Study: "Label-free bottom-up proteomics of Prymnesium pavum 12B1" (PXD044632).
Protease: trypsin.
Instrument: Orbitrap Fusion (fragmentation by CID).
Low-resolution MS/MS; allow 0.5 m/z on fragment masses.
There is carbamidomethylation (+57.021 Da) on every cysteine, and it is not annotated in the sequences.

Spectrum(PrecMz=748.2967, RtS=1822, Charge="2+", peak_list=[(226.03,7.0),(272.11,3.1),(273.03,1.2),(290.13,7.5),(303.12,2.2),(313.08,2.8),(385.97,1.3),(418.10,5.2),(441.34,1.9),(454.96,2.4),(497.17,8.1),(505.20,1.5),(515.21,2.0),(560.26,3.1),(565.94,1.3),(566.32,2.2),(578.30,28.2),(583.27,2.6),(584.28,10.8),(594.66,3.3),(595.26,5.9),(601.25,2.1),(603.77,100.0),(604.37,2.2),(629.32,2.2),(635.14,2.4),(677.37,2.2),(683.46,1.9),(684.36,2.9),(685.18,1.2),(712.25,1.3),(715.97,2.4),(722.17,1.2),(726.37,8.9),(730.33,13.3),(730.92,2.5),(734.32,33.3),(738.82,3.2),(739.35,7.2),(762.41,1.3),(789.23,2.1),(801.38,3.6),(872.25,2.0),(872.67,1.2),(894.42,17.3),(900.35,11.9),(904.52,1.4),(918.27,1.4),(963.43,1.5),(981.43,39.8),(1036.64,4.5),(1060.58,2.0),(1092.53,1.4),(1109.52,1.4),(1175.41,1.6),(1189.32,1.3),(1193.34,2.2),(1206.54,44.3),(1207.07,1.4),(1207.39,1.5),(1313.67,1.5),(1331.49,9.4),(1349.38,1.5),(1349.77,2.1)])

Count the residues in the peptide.
Its length is 13 residues.

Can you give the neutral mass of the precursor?
The value is 1494.579 Da, the product of (m/z − 1.00728) and 2.

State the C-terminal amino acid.
It is lysine (K).

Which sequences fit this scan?
1. ECPQSCGVCDGVK [99%]

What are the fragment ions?
272.11	b2-18
290.13	b2
303.12	y3
418.10	y4
497.17	b4-18
515.21	b4
560.26	y5-18
578.30	y5
584.28	b5-18
603.77	y11(2+)
677.37	y6
734.32	y7
739.35	precursor-18(2+)
801.38	b7-18
894.42	y8
900.35	b8-18
981.43	y9
1175.41	b10-18
1193.34	b10
1206.54	y11
1331.49	b12-18

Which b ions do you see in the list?
b2, b4 and b10.